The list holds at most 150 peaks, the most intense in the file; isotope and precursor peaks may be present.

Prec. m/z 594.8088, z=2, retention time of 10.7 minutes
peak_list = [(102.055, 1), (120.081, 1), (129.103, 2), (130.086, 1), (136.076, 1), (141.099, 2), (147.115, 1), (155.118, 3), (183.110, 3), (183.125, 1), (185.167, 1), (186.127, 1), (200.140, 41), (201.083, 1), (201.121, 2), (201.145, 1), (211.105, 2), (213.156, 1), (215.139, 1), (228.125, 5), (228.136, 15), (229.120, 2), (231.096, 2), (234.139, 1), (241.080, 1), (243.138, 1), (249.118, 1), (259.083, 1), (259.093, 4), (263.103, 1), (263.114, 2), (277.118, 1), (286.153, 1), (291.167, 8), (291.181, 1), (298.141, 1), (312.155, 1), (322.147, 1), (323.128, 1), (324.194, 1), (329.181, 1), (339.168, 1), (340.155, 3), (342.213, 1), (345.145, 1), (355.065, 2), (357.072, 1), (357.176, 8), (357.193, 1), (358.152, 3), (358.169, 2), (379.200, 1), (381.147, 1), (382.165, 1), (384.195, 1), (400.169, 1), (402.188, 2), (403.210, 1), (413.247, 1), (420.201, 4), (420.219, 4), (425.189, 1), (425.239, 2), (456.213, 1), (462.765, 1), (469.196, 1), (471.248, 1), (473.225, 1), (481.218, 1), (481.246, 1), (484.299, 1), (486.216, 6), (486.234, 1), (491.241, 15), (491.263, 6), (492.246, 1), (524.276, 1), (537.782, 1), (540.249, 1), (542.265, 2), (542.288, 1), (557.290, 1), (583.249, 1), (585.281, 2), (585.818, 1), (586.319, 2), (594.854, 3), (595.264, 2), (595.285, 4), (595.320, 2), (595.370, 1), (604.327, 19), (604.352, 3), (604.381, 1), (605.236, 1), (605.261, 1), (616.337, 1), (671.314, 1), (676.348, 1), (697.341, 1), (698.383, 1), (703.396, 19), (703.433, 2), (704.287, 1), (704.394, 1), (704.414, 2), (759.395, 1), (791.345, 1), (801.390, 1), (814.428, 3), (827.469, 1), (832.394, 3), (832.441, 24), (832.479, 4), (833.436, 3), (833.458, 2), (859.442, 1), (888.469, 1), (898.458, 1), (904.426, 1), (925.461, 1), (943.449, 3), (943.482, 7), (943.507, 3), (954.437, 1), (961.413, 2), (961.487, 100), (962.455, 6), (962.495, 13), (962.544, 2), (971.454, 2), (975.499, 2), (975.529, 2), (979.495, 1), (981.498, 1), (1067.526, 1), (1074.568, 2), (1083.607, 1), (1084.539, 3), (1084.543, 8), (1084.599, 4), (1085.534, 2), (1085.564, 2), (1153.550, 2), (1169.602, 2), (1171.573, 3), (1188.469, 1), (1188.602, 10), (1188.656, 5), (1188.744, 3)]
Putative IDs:
1. NIEEVIAEGSK: almost certain, 99%
Modified residues: none
Theoretical neutral mass: 1187.6034 Da
Precursor mass error: -0.3 ppm
Bond coverage: 9 of 10
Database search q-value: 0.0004
Ion assignments:
| m/z | ion |
|---|---|
| 961.487 | y9 |
| 200.140 | a2 |
| 832.441 | y8 |
| 604.327 | y6 |
| 703.396 | y7 |
| 228.136 | b2 |
| 491.241 | y5 |
| 962.495 | y9 iso1 |
| 1188.602 | p |
| 357.176 | b3 |
| 291.167 | y3 |
| 943.482 | y9-H2O |
| 486.216 | b4 |
| 420.201 | y4 |
| 259.093 | internal EE |
| 340.155 | b3-NH3 |
| 814.428 | y8-H2O |
| 229.120 | internal EV |
| 129.103 | y1-H2O |
| 586.319 | y6-H2O |
| 1074.568 | y10 |
| 231.096 | internal EE-CO |
| 585.281 | b5 |
| 211.105 | b2-NH3 |
| 201.145 | a2 iso1 |
| 241.080 | internal EE-H2O |
| 492.246 | y5 iso1 |
| 469.196 | b4-NH3 |
| 329.181 | a3 |
| 698.383 | b6 |
| 537.782 | y10++ |
| 704.394 | y7 iso1 |
| 898.458 | b8 |
| 481.246 | y9++ |
| 102.055 | imm E |
| 557.290 | a5 |
| 130.086 | y1-NH3 |
| 147.115 | y1 |
| 339.168 | b3-H2O |

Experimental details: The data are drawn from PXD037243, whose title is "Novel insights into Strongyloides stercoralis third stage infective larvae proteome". This one is from Strongyloides stercoralis. Conditions of this sample: material: infective third-stage larvae (iL3); time: 3 days agar plate culture; extract: RapiGest SF in TEAB lysate, tryptic digest. Protease for the digest: trypsin. Run on TripleTOF 5600.